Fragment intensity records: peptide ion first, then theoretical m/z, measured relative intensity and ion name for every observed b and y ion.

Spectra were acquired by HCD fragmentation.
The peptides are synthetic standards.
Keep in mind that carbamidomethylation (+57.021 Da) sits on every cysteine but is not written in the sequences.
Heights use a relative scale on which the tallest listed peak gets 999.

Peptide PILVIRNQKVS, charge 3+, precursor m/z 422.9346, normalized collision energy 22
106.050 -- 46 y1
205.118 -- 61 y2
211.144 -- 270 b2
324.228 -- 53 b3
333.213 -- 9 y3
346.745 -- 6 b6(2+)
366.212 -- 5 y6(2+)
403.766 -- 7 b7(2+)
422.754 -- 74 y7(2+)
467.795 -- 40 b8(2+)
472.288 -- 155 y8(2+)
528.830 -- 999 y9(2+)
531.843 -- 96 b9(2+)
575.315 -- 3 y5
581.377 -- 38 b10(2+)
585.372 -- 266 y10(2+)
731.416 -- 4 y6
844.500 -- 9 y7
934.583 -- 4 b8
943.568 -- 6 y8

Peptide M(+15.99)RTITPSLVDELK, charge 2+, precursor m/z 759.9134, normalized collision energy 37
147.113 -- 999 y1
260.197 -- 906 y2
304.144 -- 33 b2
389.239 -- 283 y3
402.208 -- 124 b7(2+)
405.191 -- 22 b3
458.750 -- 120 b8(2+)
504.266 -- 429 y4
508.284 -- 38 b9(2+)
518.276 -- 108 b4
565.797 -- 32 b10(2+)
603.335 -- 142 y5
619.323 -- 492 b5
686.396 -- 27 y12(2+)
803.408 -- 515 b7
900.504 -- 289 y8
916.492 -- 738 b8
1001.551 -- 97 y9
1015.560 -- 168 b9
1130.587 -- 342 b10
1259.630 -- 317 b11

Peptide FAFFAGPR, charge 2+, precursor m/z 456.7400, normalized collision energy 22
175.119 -- 10 y1
219.113 -- 730 b2
272.172 -- 27 y2
274.153 -- 12 y5(2+)
329.193 -- 270 y3
347.687 -- 269 y6(2+)
366.181 -- 256 b3
383.206 -- 17 y7(2+)
400.230 -- 529 y4
513.250 -- 29 b4
547.299 -- 588 y5
584.287 -- 27 b5
641.308 -- 4 b6
694.367 -- 999 y6
765.404 -- 205 y7

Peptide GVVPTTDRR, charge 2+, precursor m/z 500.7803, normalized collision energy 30
157.097 -- 267 b2
175.119 -- 308 y1
256.166 -- 156 b3
331.220 -- 396 y2
373.201 -- 999 y6(2+)
422.735 -- 330 y7(2+)
446.247 -- 47 y3
670.341 -- 116 b7
745.395 -- 355 y6
844.464 -- 71 y7

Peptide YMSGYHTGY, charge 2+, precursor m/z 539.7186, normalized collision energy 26
182.081 -- 41 y1
239.103 -- 18 y2
239.108 -- 18 y4(2+)
295.111 -- 199 b2
340.150 -- 17 y3
382.143 -- 20 b3
392.667 -- 13 y7(2+)
449.182 -- 17 b8(2+)
458.187 -- 14 y8(2+)
477.209 -- 62 y4
640.273 -- 19 y5
697.294 -- 81 y6
739.287 -- 11 b6
784.326 -- 999 y7
840.334 -- 6 b7
897.356 -- 56 b8
915.367 -- 198 y8

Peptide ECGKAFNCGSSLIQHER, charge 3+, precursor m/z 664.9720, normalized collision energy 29
175.119 -- 258 y1
221.114 -- 85 y3(2+)
285.143 -- 52 y4(2+)
290.081 -- 164 b2
304.162 -- 191 y2
341.685 -- 182 y5(2+)
398.227 -- 131 y6(2+)
441.220 -- 502 y3
441.743 -- 199 y7(2+)
475.197 -- 94 b4
485.259 -- 128 y8(2+)
512.702 -- 35 b9(2+)
513.770 -- 95 y9(2+)
546.234 -- 59 b5
556.218 -- 36 b10(2+)
569.279 -- 974 y4
593.785 -- 137 y10(2+)
599.734 -- 52 b11(2+)
650.807 -- 177 y11(2+)
682.363 -- 999 y5
693.302 -- 89 b6
724.341 -- 158 y12(2+)
759.860 -- 327 y13(2+)
795.447 -- 348 y6
807.345 -- 41 b7
823.907 -- 67 y14(2+)
852.418 -- 534 y15(2+)
882.479 -- 455 y7
932.433 -- 47 y16(2+)
969.511 -- 290 y8
1026.533 -- 319 y9
1186.563 -- 66 y10
1198.462 -- 29 b11
1300.606 -- 30 y11
1311.546 -- 30 b12